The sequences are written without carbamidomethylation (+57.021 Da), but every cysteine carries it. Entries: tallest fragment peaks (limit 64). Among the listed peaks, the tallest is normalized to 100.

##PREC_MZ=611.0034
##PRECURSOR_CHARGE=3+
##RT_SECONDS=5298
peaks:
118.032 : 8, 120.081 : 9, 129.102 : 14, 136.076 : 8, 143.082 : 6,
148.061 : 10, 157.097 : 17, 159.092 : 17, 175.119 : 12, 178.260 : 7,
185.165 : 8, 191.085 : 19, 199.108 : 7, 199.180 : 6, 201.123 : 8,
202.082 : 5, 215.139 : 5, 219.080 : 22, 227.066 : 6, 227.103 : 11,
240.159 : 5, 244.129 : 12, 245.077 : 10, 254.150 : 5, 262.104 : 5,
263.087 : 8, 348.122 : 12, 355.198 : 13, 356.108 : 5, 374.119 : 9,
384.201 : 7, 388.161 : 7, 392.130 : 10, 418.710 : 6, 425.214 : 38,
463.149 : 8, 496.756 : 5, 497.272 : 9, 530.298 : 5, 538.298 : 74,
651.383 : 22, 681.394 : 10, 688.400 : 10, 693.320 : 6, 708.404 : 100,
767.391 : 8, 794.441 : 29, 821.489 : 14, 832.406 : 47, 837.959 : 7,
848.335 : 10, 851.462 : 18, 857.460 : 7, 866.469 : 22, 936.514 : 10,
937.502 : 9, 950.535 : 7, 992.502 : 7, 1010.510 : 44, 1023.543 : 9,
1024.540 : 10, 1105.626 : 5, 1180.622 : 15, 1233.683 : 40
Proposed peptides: {"VGSPEKPLSDLGLLSYR": 0.99}
Modifications: none | Formula: C82H135N21O26 | Monoisotopic mass: 1829.9887 Da | Mass error: -0.2 ppm | Cleavages seen: 13 of 16 | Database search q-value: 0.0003 | Residues whose order the peaks leave open: P4-E5, P7-L8, S15-Y16
Peak annotations:
- 129.102: a_2
- 136.076: Imm-Y
- 157.097: b_2
- 175.119: y_1
- 199.108: int(PE-CO)
- 201.123: int(LS)
- 227.103: int(PE)
- 244.129: b_3
- 355.198: int(PEK)
- 425.214: y_3
- 496.756: b_10-H2O++
- 538.298: y_4
- 651.383: y_5
- 681.394: y_12++
- 708.404: y_6
- 794.441: y_14++
- 821.489: y_7
- 837.959: y_15++
- 857.460: y_16-H2O++
- 866.469: y_16++
- 936.514: y_8
- 992.502: b_10-H2O
- 1010.510: b_10
- 1023.543: y_9
- 1024.540: y_9 M+1
- 1180.622: b_12
- 1233.683: y_11

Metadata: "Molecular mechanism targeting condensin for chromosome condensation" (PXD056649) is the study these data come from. The analysed material came from Saccharomyces cerevisiae. Conditions of this sample: material: recombinant full-length Sgo1 with condensin holo-complex; treatment: BS3 crosslinking; extract: gel band, GluC then trypsin digest. The proteins were cleaved with trypsin. What were the spectra measured on? Orbitrap Fusion Lumos.